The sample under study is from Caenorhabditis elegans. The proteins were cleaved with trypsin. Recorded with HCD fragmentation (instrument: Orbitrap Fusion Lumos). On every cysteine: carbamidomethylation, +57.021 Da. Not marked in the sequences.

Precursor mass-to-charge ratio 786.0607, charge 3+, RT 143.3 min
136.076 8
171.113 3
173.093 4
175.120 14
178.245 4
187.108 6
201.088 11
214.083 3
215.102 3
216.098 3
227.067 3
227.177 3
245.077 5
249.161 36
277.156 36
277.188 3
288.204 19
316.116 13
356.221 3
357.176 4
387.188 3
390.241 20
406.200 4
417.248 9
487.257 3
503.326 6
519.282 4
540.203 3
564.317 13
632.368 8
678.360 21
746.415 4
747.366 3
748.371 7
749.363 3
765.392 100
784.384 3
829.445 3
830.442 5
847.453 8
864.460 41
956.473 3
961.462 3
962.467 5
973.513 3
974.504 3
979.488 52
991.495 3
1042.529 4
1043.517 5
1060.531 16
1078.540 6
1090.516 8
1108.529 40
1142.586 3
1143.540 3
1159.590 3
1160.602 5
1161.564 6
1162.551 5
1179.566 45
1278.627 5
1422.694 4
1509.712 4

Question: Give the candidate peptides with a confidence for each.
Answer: {"YIILENTSGSVAEDVSNFEIR": 0.99}

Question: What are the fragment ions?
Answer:
y1	175.120
y2	288.204
y3	417.248
y4	564.317
y5	678.360
y6	765.392
y7	864.460
y8	979.488
y9	1108.529
y10	1179.566
y11	1278.627
y13	1422.694
y14	1509.712
b2	277.156
b3	390.241
b4	503.326
b5	632.368
b6	746.415
b7	847.453
b10	1078.540
y6-NH3	748.371
y8-NH3	962.467
y9-H2O	1090.516
y10-H2O	1161.564
y10-NH3	1162.551
b7-H2O	829.445
b7-NH3	830.442
b9-H2O	973.513
b10-H2O	1060.531
a2	249.161
int. VA	171.113
int. AE-CO	173.093
int. SV	187.108
int. AE	201.088
int. DV	215.102
int. NT	216.098
int. ED-H2O	227.067
int. II	227.177
int. ED	245.077
int. AED	316.116
int. ILE	356.221
int. LEN	357.176
int. SVAE	387.188
imm Y	136.076

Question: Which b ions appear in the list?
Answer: b2, b3, b4, b5, b6, b7 and b10.

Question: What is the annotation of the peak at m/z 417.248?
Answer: At m/z 417.248 the ion is y3, which denotes the last 3 residues (EIR), charge 1+.

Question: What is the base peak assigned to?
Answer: m/z 765.392: y6, the last 6 residues (SNFEIR), charge 1+.